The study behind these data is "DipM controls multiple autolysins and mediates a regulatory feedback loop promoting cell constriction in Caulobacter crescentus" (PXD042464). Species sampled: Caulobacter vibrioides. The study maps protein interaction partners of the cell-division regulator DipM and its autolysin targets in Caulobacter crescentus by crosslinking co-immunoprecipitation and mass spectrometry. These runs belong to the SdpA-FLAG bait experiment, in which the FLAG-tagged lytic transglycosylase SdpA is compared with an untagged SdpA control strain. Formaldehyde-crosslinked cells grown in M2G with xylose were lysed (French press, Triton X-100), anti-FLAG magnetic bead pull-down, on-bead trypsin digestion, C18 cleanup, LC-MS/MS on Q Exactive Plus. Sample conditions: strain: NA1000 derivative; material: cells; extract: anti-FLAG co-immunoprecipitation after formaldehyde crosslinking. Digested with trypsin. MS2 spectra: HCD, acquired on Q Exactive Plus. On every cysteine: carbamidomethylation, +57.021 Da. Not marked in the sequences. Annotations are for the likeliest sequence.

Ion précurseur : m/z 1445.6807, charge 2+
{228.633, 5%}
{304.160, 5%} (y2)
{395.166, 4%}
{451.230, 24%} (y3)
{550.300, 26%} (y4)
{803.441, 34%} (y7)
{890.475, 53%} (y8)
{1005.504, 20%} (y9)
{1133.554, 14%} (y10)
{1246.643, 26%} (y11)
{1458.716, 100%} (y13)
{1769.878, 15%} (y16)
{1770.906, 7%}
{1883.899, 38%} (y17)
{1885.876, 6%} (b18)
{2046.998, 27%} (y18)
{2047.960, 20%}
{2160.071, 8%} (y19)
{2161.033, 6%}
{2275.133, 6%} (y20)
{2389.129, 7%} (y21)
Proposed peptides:
* ANSASANDLYNN(-nh3)LTPDLQDSPGVVFER | likely
* ANSASANDLYN(-nh3)NLTPDLQDSPGVVFER | long shot
The site of the modification is ambiguous.
Observed mass: 2889.347 Da